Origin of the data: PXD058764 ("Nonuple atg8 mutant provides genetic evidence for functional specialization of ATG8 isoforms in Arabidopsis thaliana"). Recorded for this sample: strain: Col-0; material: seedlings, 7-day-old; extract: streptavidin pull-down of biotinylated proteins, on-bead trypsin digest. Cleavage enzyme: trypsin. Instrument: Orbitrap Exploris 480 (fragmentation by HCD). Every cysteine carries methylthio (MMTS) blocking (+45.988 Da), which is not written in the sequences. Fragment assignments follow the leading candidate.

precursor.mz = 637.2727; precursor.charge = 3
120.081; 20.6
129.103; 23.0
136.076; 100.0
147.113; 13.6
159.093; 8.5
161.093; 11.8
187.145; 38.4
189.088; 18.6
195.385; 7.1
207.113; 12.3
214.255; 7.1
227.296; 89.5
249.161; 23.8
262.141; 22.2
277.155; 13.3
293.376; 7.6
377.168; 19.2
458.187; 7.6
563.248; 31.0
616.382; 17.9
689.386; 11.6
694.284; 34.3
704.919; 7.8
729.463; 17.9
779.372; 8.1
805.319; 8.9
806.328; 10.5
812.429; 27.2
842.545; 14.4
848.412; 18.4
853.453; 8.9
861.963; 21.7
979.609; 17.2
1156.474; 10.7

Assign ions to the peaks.
mz,ion
147.113,y1
262.141,y2
377.168,y3
189.088,y3^2
563.248,y4
694.284,y5
1156.474,y9
277.155,b2
129.103,y1-H2O
805.319,y6-NH3
249.161,a2
120.081,immonium F
136.076,immonium Y
159.093,immonium W

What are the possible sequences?
IYSFNEGNYQMWDDK
ID confidence: secure

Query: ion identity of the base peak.
m/z 136.076 is due to immonium Y, that is, the immonium ion of tyrosine.

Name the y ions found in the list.
y1, y2, y3, y4, y5 and y9.

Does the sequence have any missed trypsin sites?
The peptide contains none.